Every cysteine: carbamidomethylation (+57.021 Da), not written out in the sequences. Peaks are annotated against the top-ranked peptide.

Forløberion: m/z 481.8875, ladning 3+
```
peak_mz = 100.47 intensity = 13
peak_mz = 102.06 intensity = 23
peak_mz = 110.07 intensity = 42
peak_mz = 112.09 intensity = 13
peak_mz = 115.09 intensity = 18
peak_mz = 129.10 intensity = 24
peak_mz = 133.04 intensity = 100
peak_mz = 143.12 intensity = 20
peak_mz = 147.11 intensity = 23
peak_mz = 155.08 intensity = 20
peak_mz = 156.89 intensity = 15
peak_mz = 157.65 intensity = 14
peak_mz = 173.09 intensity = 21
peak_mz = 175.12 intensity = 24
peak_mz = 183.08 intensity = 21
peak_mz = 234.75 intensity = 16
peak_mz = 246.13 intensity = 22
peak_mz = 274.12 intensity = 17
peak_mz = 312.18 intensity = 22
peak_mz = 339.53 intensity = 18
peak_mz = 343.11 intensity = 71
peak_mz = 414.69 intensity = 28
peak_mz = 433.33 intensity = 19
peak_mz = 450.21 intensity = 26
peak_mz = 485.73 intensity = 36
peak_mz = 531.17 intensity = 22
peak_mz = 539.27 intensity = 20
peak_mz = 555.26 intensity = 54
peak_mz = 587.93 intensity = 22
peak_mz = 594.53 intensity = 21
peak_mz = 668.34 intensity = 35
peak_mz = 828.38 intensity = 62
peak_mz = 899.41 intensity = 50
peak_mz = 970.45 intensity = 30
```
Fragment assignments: Imm-C(cam) = 133.04, b3-H2O = 343.11, y6 = 828.38, y4 = 555.26, y7 = 899.41, Imm-H = 110.07, y8++ = 485.73, y5 = 668.34, y8 = 970.45, y6++ = 414.69, y7++ = 450.21, y1 = 175.12, a1 = 102.06, int(CL-CO) = 246.13, y2 = 312.18, b2-H2O = 183.08, a2 = 173.09, int(CL) = 274.12, Imm-R-NH3 = 112.09
First choice: EACLAACLNEHR - very strong
PTMs: only the fixed ones
Calculated mass: 1442.6395 Da
Mass error: +0.8 ppm
Bond coverage: 7 of 11
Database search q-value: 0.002
Taxon: Apis mellifera
Neutral mass: 1442.641 Da
Order taken from the database: E1-L4, N9-E10

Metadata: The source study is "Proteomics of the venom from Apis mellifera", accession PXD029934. Species of origin: Apis mellifera. Conditions of this sample: material: crude venom. Protease for the digest: trypsin. The instrument used was Q Exactive HF-X.